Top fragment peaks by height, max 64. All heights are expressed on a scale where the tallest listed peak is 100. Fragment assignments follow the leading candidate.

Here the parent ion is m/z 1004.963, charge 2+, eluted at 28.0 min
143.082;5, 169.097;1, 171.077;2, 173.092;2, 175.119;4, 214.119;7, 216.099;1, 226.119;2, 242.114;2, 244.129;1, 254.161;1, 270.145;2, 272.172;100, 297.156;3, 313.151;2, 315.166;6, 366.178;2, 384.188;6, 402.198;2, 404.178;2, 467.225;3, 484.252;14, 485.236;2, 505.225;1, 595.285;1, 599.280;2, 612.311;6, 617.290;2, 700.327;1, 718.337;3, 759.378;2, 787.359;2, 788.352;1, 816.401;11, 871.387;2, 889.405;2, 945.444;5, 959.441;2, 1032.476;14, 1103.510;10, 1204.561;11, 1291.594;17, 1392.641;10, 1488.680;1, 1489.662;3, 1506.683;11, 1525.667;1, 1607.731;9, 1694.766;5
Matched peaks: 175.119 (y1+), 272.172 (y2+), 484.252 (y4+), 612.311 (y5+), 759.378 (y6+), 816.401 (y7+), 945.444 (y8+), 1032.476 (y9+), 1103.510 (y10+), 1204.561 (y11+), 1291.594 (y12+), 1392.641 (y13+), 1506.683 (y14+), 1607.731 (y15+), 1694.766 (y16+), 143.082 (b2+), 214.119 (b3+), 315.166 (b4+), 402.198 (b5+), 617.290 (b7+), 718.337 (b8+), 1525.667 (b16+), 254.161 (y2-H2O+), 467.225 (y4-NH3+), 595.285 (y5-NH3+), 1488.680 (y14-H2O+), 1489.662 (y14-NH3+), 297.156 (b4-H2O+), 384.188 (b5-H2O+), 485.236 (b6-H2O+), 599.280 (b7-H2O+), 700.327 (b8-H2O+), 787.359 (b9-H2O+), 959.441 (b11-H2O+), 173.092 (internal-AT), 216.099 (internal-TN), 226.119 (internal-QP), 244.129 (internal-AAT), 404.178 (internal-TSTN)
Peptide candidates:
1. AAATSTNTSTASEGFQPDPR (99%)
Bond coverage: 17 of 19
Order taken from the database: P17-D18

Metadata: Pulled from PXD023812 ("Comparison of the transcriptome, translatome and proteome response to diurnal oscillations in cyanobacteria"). Sample from Synechocystis sp. PCC 6803 substr. GT-I. Conditions of this sample: strain: PCC 6803 substrain GT-I; material: cells; medium: BG-11; setting: turbidostat photobioreactor, artificial day-night light regime, 7% CO2. Protease used: trypsin. How were the spectra acquired? On Q Exactive HF, using HCD.